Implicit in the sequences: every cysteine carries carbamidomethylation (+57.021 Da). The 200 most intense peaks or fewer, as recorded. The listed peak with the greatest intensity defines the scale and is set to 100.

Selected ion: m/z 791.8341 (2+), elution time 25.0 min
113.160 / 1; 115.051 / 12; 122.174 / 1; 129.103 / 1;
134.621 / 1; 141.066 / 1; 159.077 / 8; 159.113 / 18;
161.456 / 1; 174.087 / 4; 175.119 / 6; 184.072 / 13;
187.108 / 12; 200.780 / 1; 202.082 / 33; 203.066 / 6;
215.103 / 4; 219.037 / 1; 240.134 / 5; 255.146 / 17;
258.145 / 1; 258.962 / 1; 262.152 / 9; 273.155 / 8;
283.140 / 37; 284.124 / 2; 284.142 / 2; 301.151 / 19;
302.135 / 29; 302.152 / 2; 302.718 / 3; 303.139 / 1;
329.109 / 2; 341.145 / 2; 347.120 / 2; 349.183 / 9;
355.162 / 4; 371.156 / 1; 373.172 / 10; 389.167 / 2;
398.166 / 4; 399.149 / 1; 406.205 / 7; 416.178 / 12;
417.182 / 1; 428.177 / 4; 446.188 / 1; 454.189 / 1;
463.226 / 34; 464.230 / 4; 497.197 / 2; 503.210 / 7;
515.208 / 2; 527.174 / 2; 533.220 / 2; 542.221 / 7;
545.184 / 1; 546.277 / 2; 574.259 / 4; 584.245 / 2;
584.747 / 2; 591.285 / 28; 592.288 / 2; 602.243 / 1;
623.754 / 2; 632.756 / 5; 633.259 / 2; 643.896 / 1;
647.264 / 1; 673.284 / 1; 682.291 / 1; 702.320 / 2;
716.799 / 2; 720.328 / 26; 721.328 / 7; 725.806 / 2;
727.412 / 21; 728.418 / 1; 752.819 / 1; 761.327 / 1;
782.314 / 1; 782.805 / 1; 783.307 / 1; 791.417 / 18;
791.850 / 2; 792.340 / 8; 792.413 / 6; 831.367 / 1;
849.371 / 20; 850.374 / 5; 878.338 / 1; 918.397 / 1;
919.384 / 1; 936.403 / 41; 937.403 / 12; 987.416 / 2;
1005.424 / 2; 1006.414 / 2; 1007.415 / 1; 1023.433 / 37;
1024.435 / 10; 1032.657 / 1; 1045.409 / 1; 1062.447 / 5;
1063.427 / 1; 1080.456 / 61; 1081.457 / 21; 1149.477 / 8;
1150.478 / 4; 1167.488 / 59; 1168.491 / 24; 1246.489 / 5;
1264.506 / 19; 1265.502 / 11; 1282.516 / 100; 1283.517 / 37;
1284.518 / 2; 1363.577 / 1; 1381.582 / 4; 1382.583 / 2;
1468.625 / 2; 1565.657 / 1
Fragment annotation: y1 (175.119) | y2 (262.152) | y3 (349.183) | y4 (406.205) | y5 (463.226) | y6 (591.285) | y7 (720.328) | y8 (849.371) | y9 (936.403) | y10 (1023.433) | y11 (1080.456) | y12 (1167.488) | y12²⁺ (584.245) | y13 (1282.516) | y14 (1381.582) | y15 (1468.625) | b1 (115.051) | b2 (202.082) | b3 (301.151) | b4 (416.178) | b5 (503.210) | b7 (647.264) | y6-NH3 (574.259) | y7-H2O (702.320) | y8-H2O (831.367) | y9-H2O (918.397) | y9-NH3 (919.384) | y10-H2O (1005.424) | y10-NH3 (1006.414) | y11-H2O (1062.447) | y11-NH3 (1063.427) | y12-H2O (1149.477) | y13-H2O (1264.506) | y13-H2O²⁺ (632.756) | y14-H2O (1363.577) | y14-H2O²⁺ (682.291) | y15-H2O²⁺ (725.806) | b2-H2O (184.072) | b3-H2O (283.140) | b4-H2O (398.166) | b6-H2O (542.221) | a2 (174.087) | a3 (273.155) | int(SV-CO) (159.113) | int(SV) (187.108) | int(DS) (203.066) | int(VD) (215.103) | int(SVD-H2O) (284.124) | int(SVD) (302.135) | int(DSGS) (347.120) | int(SVDS) (389.167) | b3-H2O isotope (284.142) | b3 isotope (302.152) | int(SVD) isotope (303.139) | b4 isotope (417.182) | y5 isotope (464.230) | y12²⁺ isotope (584.747) | y6 isotope (592.288) | y13-H2O²⁺ isotope (633.259) | y7 isotope (721.328) | y8 isotope (850.374) | y9 isotope (937.403) | y10-NH3 isotope (1007.415) | y10 isotope (1024.435) | y11 isotope (1081.457) | y12-H2O isotope (1150.478) | y12 isotope (1168.491) | y13-H2O isotope (1265.502) | y13 isotope (1283.517) | y13 2nd isotope (1284.518) | y14 isotope (1382.583)
Suggested sequence: (+43.01)-ASVDSGSSEEQGGSSR (firm, 99%)
Modified residues: carbamylation on the N-terminus | Molecular formula: C58H95N21O31 | Calculated monoisotopic mass: 1581.6503 Da | Precursor error: +2.1 ppm | Backbone bonds with an ion: 15 of 15 | Organism: Homo sapiens

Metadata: Taxon: Homo sapiens. The sample was digested using trypsin. Fragment ions were generated by HCD.